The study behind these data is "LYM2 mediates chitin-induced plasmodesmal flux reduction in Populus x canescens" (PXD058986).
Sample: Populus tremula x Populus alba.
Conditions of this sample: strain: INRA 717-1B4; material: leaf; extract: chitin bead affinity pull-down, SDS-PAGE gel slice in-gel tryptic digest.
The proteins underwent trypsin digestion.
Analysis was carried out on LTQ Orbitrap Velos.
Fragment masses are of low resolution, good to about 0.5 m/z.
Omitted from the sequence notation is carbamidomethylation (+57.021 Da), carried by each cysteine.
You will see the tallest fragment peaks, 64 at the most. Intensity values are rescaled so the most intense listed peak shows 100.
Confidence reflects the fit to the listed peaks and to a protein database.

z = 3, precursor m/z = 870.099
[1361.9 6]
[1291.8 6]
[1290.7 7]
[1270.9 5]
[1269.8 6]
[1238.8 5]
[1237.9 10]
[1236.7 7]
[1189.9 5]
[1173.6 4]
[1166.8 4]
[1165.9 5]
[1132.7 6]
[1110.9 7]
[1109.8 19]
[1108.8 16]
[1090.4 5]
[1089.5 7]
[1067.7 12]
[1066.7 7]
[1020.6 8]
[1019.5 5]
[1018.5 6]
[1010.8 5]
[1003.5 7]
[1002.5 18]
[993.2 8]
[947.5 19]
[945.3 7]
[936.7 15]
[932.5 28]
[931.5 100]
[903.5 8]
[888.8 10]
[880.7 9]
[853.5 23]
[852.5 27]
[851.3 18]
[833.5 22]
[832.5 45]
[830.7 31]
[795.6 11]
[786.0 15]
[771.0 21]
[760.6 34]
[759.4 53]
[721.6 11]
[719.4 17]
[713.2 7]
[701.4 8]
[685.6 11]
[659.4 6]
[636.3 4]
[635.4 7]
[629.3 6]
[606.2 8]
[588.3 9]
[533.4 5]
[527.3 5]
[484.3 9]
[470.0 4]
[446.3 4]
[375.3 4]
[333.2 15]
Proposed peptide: EVVDYLIDPFVAGTSAGDPESLSAR - 99%
PTMs: none
Molecular formula: C115H178N28O41
Bond coverage: 12 of 24
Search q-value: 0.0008
Measured neutral mass: 2607.275 Da
Explained peaks:
y3 333.2
y4 446.3
y5 533.4
b5-H2O 588.3
b5 606.2
b6 719.4
y7 759.4
b7 832.5
b7 isotope 833.5
y18++ 888.8
y9 931.5
y9 isotope 932.5
y19-H2O++ 936.7
b8 947.5
y20-H2O++ 993.2
y10 1002.5
y10 isotope 1003.5
y11 1089.5
y11 isotope 1090.4
b11 1290.7
b11 isotope 1291.8